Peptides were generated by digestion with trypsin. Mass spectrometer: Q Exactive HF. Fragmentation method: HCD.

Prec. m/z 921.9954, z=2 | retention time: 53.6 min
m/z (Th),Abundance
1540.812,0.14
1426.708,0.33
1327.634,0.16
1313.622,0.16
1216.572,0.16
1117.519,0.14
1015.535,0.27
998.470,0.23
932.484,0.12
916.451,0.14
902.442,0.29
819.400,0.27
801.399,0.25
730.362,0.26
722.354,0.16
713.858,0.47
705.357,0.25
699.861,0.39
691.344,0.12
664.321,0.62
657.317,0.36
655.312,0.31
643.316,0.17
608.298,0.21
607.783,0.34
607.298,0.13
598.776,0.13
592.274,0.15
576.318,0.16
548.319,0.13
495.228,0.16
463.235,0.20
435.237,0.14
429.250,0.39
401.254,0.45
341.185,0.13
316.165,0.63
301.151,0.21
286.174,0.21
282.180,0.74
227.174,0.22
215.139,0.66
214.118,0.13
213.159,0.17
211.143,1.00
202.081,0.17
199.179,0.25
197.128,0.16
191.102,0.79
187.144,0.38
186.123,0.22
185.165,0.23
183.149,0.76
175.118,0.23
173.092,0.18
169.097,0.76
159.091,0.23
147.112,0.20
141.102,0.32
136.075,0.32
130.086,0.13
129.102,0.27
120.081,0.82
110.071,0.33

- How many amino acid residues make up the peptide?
  Peptide length = 17 residues.

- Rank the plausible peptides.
  #1 LPAFFENLGHSNVILTA (confidence 0.99)

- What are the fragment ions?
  {"imm. H": 110.071, "imm. F": 120.081, "int(PA-28)": 141.102, "int(PA)": 169.097, "y2-18": 173.092, "a2": 183.149, "int(VI-28)": 185.165, "int(NV-28)": 186.123, "int(LT-28)": 187.144, "y2": 191.102, "int(LT-18)": 197.128, "int(IL-28)": 199.179, "int(SN)": 202.081, "b2": 211.143, "int(VI)": 213.159, "int(NV)": 214.118, "int(LT)": 215.139, "int(IL)": 227.174, "b3": 282.180, "y3-18": 286.174, "int(SNV)": 301.151, "int(PAF)": 316.165, "a4": 401.254, "b4": 429.250, "int(PAFF)": 463.235, "a5": 548.319, "b5": 576.318, "int(PAFFE)": 592.274, "b11^2": 607.298, "b12-18^2": 655.312, "b12^2": 664.321, "b6": 705.357, "b13^2": 713.858, "b7-18": 801.399, "b7": 819.400, "b8": 932.484, "b12": 1327.634, "b13": 1426.708}

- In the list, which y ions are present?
  y2.